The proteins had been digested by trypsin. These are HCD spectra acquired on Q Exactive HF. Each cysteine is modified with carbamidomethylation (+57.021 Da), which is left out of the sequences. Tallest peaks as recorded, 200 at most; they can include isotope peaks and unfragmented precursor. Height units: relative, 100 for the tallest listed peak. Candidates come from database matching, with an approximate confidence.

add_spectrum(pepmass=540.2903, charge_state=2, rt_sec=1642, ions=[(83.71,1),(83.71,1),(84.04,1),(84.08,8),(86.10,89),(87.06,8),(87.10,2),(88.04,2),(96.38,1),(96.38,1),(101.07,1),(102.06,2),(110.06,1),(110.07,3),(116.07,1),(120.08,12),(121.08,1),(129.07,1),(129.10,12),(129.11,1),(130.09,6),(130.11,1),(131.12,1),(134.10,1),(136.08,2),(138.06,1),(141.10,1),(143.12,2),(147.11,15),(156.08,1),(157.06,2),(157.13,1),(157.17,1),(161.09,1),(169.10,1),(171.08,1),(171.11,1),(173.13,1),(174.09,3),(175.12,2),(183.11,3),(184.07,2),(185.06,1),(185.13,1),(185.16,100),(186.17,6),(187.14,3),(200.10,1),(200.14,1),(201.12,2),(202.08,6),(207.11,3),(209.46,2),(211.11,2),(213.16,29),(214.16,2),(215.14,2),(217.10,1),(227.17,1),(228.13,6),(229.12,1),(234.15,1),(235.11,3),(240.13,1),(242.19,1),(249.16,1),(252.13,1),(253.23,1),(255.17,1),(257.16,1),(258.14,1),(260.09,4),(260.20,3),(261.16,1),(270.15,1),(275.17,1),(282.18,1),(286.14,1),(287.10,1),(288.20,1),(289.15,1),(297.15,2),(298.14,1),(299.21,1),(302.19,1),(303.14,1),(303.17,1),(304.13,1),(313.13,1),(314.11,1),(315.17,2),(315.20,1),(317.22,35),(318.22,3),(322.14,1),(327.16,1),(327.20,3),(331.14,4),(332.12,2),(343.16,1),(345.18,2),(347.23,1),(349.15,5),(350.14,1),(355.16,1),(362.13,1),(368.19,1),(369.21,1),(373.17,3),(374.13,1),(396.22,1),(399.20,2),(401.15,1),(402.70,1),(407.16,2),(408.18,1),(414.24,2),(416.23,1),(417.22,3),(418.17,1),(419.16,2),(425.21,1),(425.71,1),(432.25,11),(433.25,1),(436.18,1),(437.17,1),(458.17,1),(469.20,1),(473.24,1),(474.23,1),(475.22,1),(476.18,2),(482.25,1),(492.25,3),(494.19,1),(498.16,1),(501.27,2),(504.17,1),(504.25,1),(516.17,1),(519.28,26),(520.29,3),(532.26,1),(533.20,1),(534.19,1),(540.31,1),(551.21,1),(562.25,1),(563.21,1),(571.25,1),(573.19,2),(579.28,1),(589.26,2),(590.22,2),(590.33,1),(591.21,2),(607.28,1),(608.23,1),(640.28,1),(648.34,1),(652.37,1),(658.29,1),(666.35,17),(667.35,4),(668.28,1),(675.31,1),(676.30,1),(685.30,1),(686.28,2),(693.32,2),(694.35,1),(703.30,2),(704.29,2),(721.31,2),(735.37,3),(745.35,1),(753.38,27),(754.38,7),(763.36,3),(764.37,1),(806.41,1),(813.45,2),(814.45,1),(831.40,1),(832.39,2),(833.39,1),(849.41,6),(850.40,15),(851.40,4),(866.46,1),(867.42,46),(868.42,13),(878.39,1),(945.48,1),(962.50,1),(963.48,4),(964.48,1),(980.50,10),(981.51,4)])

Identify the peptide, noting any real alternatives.
VLNSFSDGLK
Confidence in the match: 99%
Could also be: none close

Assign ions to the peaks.
  147.11 y1
  260.20 y2
  317.22 y3
  432.25 y4
  519.28 y5
  666.35 y6
  753.38 y7
  867.42 y8
  980.50 y9
  213.16 b2
  327.20 b3
  414.24 b4
  648.34 b6
  763.36 b7
  129.10 y1-H2O
  130.09 y1-NH3
  242.19 y2-H2O
  501.27 y5-H2O
  735.37 y7-H2O
  368.19 y7-H2O++
  849.41 y8-H2O
  850.40 y8-NH3
  425.21 y8-H2O++
  425.71 y8-NH3++
  962.50 y9-H2O
  963.48 y9-NH3
  396.22 b4-H2O
  745.35 b7-H2O
  185.16 a2
  299.21 a3
  143.12 internal-GL-CO
  171.11 internal-GL
  174.09 internal-NS-CO
  184.07 internal-NS-H2O
  200.14 internal-LN-CO
  202.08 internal-NS
  207.11 internal-SF-CO
  217.10 internal-SF-H2O
  228.13 internal-LN
  235.11 internal-SF
  260.09 internal-SDG
  286.14 internal-DGL
  297.15 internal-LNS-H2O
  304.13 internal-SFS-H2O
  315.17 internal-LNS
  322.14 internal-SFS
  331.14 internal-NSF-H2O
  349.15 internal-NSF
  373.17 internal-SDGL
  407.16 internal-FSDG
  436.18 internal-NSFS
  437.17 internal-SFSD
  84.08 imm K-NH3
  86.10 imm L/I
  87.06 imm N
  88.04 imm D
  120.08 imm F
  87.10 imm L/I isotope
  121.08 imm F isotope
  130.11 y1-H2O isotope
  186.17 a2 isotope
  214.16 b2 isotope
  318.22 y3 isotope
  433.25 y4 isotope
  667.35 y6 isotope
  754.38 y7 isotope
  851.40 y8-NH3 isotope
  868.42 y8 isotope
  964.48 y9-NH3 isotope
  981.51 y9 isotope

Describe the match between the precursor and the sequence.
Calculated m/z 540.2902 implies an error of +0.2 ppm.

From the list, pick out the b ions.
b2, b3, b4, b6 and b7.

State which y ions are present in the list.
y1, y2, y3, y4, y5, y6, y7, y8 and y9.

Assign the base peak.
m/z 185.16 is labelled a2, which refers to the first 2 residues (VL), charge 1+, minus CO.